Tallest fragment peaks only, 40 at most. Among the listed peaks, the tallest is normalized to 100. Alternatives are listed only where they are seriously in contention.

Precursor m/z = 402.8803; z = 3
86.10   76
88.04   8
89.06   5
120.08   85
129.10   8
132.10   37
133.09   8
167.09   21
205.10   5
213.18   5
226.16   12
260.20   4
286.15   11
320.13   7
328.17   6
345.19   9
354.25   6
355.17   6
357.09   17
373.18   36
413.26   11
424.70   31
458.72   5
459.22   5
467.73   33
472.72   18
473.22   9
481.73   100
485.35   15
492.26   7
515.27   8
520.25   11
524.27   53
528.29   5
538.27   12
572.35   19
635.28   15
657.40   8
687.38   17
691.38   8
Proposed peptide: RESFDGRNIL, confident, 99%
Modifications: none | Calculated monoisotopic mass: 1205.6153 Da | Mass error: +3.1 ppm | Source protein: Activating signal cointegrator 1 complex subunit 1 (ASCC1, Q8N9N2) | Taxon: Homo sapiens | Neutral mass: 1205.619 Da
Assigned peaks: [(481.73, "b8^2"), (120.08, "F immonium"), (86.10, "L/I immonium"), (132.10, "y1"), (373.18, "b3"), (424.70, "b7^2"), (572.35, "y5"), (472.72, "b8-H2O^2"), (687.38, "y6"), (635.28, "b5"), (538.27, "b9^2"), (520.25, "b4"), (286.15, "b2"), (345.19, "a3"), (473.22, "b8-NH3^2"), (88.04, "D immonium"), (492.26, "a4"), (320.13, "int FDG"), (355.17, "b3-H2O"), (328.17, "int GRN")]

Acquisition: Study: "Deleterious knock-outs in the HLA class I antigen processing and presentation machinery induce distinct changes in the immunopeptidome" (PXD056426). Sample origin: Homo sapiens. Experimental condition: strain: HAP1; material: cultured cells; extract: HLA class I immunopeptides (W6/32 immunoprecipitation). The analysis was done without digesting the sample with a protease. Instrument = Q Exactive HF; fragmentation = HCD.